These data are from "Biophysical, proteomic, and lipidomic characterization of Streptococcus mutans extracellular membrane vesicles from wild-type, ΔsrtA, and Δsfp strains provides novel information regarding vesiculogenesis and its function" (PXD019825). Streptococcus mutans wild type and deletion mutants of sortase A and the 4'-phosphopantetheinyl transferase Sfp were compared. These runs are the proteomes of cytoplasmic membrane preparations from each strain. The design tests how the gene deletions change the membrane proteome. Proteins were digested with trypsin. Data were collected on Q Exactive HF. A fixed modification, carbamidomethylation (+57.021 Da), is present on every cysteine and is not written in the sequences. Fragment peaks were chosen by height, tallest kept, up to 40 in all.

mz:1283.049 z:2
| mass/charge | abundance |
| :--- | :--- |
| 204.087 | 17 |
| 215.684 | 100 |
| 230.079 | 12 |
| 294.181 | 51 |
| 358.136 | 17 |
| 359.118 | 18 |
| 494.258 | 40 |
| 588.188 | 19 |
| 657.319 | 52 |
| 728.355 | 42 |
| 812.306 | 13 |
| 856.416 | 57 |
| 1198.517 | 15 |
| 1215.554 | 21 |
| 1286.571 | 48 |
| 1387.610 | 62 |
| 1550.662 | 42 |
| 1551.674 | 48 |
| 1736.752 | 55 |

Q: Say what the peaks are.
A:
294.18,y2
494.26,y4
657.32,y5
728.36,y6
856.42,y8
1215.55,y11
1286.57,y12
1387.61,y13
1550.66,y14
1736.75,y15
230.08,b2
358.14,b3
588.19,b5
1198.52,y11-NH3
812.31,b7-NH3
359.12,internal DQD
1551.67,y14+i

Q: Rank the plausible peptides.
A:
1) NDQDDLQWYTANNMGAAYAEFK: 99%

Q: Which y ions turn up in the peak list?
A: y2, y4, y5, y6, y8, y11, y12, y13, y14 and y15.

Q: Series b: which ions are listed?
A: b2, b3 and b5.